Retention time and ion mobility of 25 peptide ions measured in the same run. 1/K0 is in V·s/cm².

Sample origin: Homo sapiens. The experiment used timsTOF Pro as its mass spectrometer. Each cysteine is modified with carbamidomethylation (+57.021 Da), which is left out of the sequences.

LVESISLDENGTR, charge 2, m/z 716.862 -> 1/K0 0.971, RT 48.2 min
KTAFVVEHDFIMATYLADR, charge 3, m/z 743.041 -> 1/K0 0.947, RT 74.1 min
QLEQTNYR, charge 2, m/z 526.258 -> 1/K0 0.850, RT 20.3 min
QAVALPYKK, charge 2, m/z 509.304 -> 1/K0 0.865, RT 27.4 min
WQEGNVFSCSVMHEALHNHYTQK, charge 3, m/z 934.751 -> 1/K0 1.078, RT 54.5 min
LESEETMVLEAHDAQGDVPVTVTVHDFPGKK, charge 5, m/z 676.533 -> 1/K0 0.942, RT 64.1 min
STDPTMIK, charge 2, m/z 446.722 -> 1/K0 0.788, RT 25.4 min
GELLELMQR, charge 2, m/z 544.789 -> 1/K0 0.903, RT 61.4 min
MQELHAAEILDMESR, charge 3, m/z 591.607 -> 1/K0 0.810, RT 60.3 min
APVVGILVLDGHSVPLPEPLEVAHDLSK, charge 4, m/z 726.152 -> 1/K0 1.015, RT 97.7 min
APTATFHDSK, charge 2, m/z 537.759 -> 1/K0 0.865, RT 14.8 min
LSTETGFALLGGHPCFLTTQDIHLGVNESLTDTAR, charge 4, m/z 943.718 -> 1/K0 0.988, RT 89.3 min
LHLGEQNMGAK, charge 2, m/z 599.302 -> 1/K0 0.905, RT 26.7 min
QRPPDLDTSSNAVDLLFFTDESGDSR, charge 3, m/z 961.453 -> 1/K0 1.014, RT 85.4 min
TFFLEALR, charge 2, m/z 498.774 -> 1/K0 0.876, RT 72.6 min
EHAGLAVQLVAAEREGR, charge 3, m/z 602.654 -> 1/K0 0.930, RT 71.2 min
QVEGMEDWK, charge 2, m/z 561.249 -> 1/K0 0.875, RT 38.6 min
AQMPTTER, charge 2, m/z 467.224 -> 1/K0 0.827, RT 18.1 min
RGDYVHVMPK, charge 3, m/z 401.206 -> 1/K0 0.780, RT 23.4 min
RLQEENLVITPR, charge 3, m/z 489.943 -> 1/K0 0.797, RT 42.3 min
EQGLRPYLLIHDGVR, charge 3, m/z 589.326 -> 1/K0 0.889, RT 53.2 min
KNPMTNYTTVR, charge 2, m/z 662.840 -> 1/K0 0.938, RT 27.8 min
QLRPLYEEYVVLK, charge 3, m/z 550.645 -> 1/K0 0.890, RT 64.3 min
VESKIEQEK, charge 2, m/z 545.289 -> 1/K0 0.854, RT 17.8 min
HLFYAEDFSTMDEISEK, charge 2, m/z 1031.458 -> 1/K0 1.178, RT 69.1 min